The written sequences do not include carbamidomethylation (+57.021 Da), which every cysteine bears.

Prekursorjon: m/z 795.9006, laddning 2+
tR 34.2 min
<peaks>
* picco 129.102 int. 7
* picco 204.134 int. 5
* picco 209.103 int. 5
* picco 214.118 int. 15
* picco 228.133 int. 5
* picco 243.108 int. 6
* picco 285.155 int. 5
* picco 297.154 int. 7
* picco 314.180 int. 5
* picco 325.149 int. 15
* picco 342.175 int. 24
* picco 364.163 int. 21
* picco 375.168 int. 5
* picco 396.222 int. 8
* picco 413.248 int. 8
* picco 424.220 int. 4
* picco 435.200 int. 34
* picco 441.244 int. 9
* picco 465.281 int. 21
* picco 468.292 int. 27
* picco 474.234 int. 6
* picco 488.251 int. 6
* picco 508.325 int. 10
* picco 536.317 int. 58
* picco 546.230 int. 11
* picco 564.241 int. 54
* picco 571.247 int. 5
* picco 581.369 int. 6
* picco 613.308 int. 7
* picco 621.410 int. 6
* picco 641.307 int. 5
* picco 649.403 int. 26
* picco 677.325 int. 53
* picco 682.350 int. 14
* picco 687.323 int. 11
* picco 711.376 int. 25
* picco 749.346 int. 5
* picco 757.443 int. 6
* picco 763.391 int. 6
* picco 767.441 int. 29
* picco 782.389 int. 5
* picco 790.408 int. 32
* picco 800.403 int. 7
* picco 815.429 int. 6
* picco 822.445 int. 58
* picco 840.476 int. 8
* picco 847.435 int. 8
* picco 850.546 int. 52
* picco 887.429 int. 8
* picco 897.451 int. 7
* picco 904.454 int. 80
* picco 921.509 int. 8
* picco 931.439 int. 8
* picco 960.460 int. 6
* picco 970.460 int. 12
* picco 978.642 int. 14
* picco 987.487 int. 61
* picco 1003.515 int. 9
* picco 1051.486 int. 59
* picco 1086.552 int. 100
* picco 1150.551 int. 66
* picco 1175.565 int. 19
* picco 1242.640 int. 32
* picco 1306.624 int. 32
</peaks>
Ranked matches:
#1 VNAGVVM(ox)NLIEACGK (99%)
Modified residues: oxidation on M7 | Theoretical neutral mass: 1589.7905 Da | Precursor error: -2.5 ppm | Share of listed intensity explained: 58% | From protein: Malate dehydrogenase (PPAR00522_LOCUS17819, A0A6U0Y689)
Assigned peaks: 204.134 [y2], 364.163 [y3], 435.200 [y4], 564.241 [y5], 677.325 [y6], 790.408 [y7], 904.454 [y8], 1051.486 [y9], 1150.551 [y10], 214.118 [b2], 285.155 [b3], 342.175 [b4], 441.244 [b5], 129.102 [y1-H2O], 546.230 [y5-H2O], 887.429 [y8-NH3], 987.487 [y9-CH4SO], 1086.552 [y10-CH4SO], 1242.640 [y12-CH4SO], 325.149 [b4-NH3], 424.220 [b5-NH3], 897.451 [b9-NH3], 314.180 [a4], 413.248 [a5], 228.133 [NL internal], 243.108 [NAG internal], 375.168 [M(ox)NL internal], 474.234 [VM(ox)NL internal], 488.251 [M(ox)NLI internal]

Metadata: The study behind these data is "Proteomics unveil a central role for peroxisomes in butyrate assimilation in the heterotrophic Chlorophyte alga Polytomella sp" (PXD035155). Source organism: Polytomella sp. SAG 198.80. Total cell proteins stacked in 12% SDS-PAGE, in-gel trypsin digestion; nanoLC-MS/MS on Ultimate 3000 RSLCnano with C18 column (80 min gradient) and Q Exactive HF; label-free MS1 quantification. Protease used: trypsin. For these measurements the instrument was Q Exactive HF.